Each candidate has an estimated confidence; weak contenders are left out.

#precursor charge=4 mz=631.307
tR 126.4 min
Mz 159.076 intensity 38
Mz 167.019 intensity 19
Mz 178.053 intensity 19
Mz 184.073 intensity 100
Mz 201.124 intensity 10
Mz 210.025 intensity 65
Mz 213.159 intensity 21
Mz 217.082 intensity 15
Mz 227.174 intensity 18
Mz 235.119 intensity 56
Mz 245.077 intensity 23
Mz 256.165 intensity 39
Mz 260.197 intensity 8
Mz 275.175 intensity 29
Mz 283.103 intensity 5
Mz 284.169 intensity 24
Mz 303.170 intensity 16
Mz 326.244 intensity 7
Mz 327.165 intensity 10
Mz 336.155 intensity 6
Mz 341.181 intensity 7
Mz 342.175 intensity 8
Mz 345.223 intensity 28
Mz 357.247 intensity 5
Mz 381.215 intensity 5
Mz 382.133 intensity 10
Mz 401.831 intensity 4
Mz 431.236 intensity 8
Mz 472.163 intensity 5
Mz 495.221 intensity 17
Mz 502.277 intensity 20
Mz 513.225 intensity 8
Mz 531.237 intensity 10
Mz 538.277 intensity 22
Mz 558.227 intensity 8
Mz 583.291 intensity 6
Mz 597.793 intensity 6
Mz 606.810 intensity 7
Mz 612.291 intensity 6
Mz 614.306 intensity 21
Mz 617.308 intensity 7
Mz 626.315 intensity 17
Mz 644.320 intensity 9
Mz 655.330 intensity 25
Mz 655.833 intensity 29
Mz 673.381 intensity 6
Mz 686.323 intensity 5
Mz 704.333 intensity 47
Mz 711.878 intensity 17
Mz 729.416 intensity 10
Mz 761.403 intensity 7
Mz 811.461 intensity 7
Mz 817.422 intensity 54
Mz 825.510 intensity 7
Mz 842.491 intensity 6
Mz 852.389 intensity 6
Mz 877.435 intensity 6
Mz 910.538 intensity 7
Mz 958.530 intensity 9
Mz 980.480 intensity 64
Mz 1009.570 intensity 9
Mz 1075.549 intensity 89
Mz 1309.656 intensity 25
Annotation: 159.076 a2; 284.169 y2; 342.175 int NNL; 431.236 y3; 502.277 y4; 513.225 b6-18; 531.237 b6; 538.277 y9-18^2+; 617.308 y5; 626.315 b7-18; 644.320 b7; 686.323 y6-18; 704.333 y6; 817.422 y7; 980.480 y8; 1075.549 y9-18
Ranked matches:
* DASLSGILEDEANNLYISDAFHK [probable, 90%]
Molecular formula: C110H168N28O40
Calculated mass: 2521.1973 Da
Intensity explained: 36%
From protein: Antithrombin-III (LOC106613587, A0A1S3T4H3)
Species: Salmo salar

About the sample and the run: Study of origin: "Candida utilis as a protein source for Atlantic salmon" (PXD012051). organism=Salmo salar. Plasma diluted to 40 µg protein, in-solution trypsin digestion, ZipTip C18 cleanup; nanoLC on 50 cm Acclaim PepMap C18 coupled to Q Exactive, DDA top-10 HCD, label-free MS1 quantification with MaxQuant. Cleaved with trypsin. The instrument in this experiment was Q Exactive.